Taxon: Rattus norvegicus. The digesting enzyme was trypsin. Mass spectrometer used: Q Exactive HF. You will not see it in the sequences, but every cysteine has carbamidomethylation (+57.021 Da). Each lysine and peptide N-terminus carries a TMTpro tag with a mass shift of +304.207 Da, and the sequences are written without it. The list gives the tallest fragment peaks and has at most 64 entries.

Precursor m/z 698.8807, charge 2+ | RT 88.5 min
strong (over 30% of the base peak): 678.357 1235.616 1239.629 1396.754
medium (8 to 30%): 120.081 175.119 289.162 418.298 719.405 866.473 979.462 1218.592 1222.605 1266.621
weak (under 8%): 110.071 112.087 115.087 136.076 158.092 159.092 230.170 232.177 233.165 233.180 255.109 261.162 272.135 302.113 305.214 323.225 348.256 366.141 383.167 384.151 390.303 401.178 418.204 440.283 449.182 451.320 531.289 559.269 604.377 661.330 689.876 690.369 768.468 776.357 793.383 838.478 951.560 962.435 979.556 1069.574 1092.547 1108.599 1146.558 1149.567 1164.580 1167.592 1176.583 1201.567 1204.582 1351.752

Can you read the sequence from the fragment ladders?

A precursor at m/z 698.8807 with charge 2+ means a neutral mass of 1395.747 Da.

y fragments, read from the C-terminus, starting with one water and one proton (19.018):
y1 175.119: +156.101 = R
y2 289.162: +114.043 = N
y3 418.204: +129.042 = E
y4 531.289: +113.085 = L/I
y5 678.357: +147.068 = F
y6 793.383: +115.026 = D
y7 979.462: +186.079 = W
Last y ion to MH+: 417.29 = L/I with the terminal +304.21

b series | from N-terminus | start H+ (1.007):
b1 418.298: +417.291 = L/I with the terminal +304.21
b2 604.377: +186.079 = W
b3 719.405: +115.028 = D
b4 866.473: +147.068 = F
b5 979.556: +113.083 = L/I
b6 1108.599: +129.043 = E
Mass difference, last b ion to MH+ minus H2O: 270.14 = a gap that may be N + R (this step gives no order)

Result: LWDFIENR, 1395.747 Da (calculated). Caveat: nothing in these steps tells L from I.

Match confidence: high
Peak identities: 175.119: y_1 +R; 289.162: y_2 +N; 418.204: y_3 +E; 531.289: y_4 +I; 678.357: y_5 +F; 793.383: y_6 +D; 979.462: y_7 +W; 418.298: b_1 +L; 604.377: b_2 +W; 719.405: b_3 +D; 866.473: b_4 +F; 979.556: b_5 +I; 1108.599: b_6 +E; 158.092: y_1-17; 272.135: y_2-17; 401.178: y_3-17; 661.330: y_5-17; 776.357: y_6-17; 962.435: y_7-17; 390.303: a_1; 838.478: a_4; 951.560: a_5; 689.876: precursor-18^2+; 690.369: precursor-17^2+; 1396.754: precursor; 449.182: internal WDF; 112.087: immonium R-17; 120.081: immonium F; 159.092: immonium W; 305.214: whole tag